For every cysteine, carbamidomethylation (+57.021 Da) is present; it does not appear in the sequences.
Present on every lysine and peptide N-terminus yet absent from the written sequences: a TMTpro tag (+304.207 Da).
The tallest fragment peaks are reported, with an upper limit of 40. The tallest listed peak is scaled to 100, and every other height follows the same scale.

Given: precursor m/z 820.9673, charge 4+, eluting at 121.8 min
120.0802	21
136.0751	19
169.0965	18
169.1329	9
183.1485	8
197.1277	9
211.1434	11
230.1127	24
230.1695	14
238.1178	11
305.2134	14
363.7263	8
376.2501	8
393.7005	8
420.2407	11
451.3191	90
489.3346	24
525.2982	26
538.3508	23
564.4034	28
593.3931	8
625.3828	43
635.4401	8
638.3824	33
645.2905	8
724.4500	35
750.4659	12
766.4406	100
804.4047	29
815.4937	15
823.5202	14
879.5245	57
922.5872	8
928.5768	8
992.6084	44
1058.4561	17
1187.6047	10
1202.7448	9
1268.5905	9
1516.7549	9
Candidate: YGIQILPLPVMGGQSQASDVVVVSSK
Match confidence: probable
Formula: C135[13C]14H248N32[15N]4O43S | Bond coverage: 12 of 25 | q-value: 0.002 | Protein: Protein OS-9 (Os9, Q8K2C7) | Species: Mus musculus | Measured neutral mass: 3279.840 Da | Order not fixed by the main ion series: Y1-G2, P7-L8, P9-V20
Fragment matches:
136.0751,imm(Y)
169.1329,internal PV-28
183.1485,internal LP-28
197.1277,internal PV
211.1434,internal LP
305.2134,cleaved tag
451.3191,y1
525.2982,b2
538.3508,y2
625.3828,y3
638.3824,b3
724.4500,y4
766.4406,b4
823.5202,y5
879.5245,b5
922.5872,y6
992.6084,b6
1202.7448,b8

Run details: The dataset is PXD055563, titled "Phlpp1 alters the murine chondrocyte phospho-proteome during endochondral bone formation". The sample was taken from Mus musculus. Recorded for this sample: material: chondrocytes; extract: total protein (unenriched); fraction: 09. Protein digestion was performed with trypsin. Instrument of acquisition: Orbitrap Fusion Lumos.